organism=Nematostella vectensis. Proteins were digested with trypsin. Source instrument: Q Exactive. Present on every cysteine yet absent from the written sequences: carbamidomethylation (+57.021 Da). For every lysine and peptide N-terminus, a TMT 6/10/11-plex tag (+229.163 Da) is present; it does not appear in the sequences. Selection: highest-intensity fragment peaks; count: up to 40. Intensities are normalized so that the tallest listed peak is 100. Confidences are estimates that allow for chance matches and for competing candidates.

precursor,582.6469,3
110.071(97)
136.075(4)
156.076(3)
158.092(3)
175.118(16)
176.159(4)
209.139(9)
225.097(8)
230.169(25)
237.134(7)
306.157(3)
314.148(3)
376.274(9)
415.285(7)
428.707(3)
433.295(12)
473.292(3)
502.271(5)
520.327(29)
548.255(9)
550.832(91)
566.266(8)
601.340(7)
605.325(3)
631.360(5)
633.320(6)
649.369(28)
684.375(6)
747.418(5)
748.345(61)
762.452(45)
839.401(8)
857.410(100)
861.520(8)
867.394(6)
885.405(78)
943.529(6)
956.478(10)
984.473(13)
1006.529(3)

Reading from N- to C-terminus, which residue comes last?
K = lysine.

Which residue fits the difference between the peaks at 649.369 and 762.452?
Taking the difference yields 113.083, in agreement with leucine or isoleucine (L/I), residue mass 113.084.

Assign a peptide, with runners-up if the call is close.
SVGCDHVLESGK
Probability correct: 0.99
Other possibilities: -

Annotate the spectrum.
{"y1": 376.274, "y2": 433.295, "y3": 520.327, "y4": 649.369, "y5": 762.452, "y6": 861.520, "b3": 473.292, "b4": 633.320, "b5": 748.345, "b6": 885.405, "b7": 984.473, "y2-H2O": 415.285, "y4-H2O": 631.360, "b6-H2O": 867.394, "a4": 605.325, "a6": 857.410, "a7": 956.478, "int HV-CO": 209.139, "int HV": 237.134, "imm H": 110.071, "whole tag": 230.169}

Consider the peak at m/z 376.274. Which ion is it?
It is y1 at m/z 376.274: the last residue (K), charge 1+.

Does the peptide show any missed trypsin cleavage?
None.

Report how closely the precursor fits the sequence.
Theoretical m/z = 582.6467, thus error = +0.3 ppm.